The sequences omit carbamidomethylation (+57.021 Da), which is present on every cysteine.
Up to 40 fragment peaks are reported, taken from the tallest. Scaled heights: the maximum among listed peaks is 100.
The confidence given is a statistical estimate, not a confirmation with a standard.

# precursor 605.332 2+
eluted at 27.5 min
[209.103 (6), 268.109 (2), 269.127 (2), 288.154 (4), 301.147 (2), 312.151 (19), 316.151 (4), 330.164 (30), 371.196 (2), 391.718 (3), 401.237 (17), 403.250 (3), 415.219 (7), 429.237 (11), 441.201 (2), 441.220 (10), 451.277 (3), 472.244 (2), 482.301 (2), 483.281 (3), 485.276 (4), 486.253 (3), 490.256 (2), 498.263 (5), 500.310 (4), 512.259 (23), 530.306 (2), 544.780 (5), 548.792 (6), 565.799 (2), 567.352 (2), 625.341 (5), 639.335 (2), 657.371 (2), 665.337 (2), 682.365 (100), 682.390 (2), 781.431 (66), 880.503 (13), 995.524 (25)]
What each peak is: 441.220 (y3+), 512.259 (y4+), 625.341 (y5+), 682.365 (y6+), 781.431 (y7+), 880.503 (y8+), 995.524 (y9+), 498.263 (y9++), 548.792 (y10++), 330.164 (b3+), 429.237 (b4+), 665.337 (y6-NH3+), 312.151 (b3-H2O+), 401.237 (a4+), 209.103 (internal AH), 316.151 (internal TDV), 415.219 (internal TDVV)
Leading candidate: LTDVVGLAHER (prob. 0.99)
Molecular formula: C52H88N16O17; Monoisotopic mass: 1208.6513 Da; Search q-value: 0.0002; Specificity: one end was not made by the enzyme; Residues the ladder does not order: H9-R11

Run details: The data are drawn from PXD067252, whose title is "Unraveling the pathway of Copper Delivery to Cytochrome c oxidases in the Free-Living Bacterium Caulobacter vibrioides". The biological source of the sample is Caulobacter vibrioides NA1000. Sample details: strain: NA1000; material: whole cells. Protein cleavage by trypsin. Analysis was carried out on timsTOF Pro.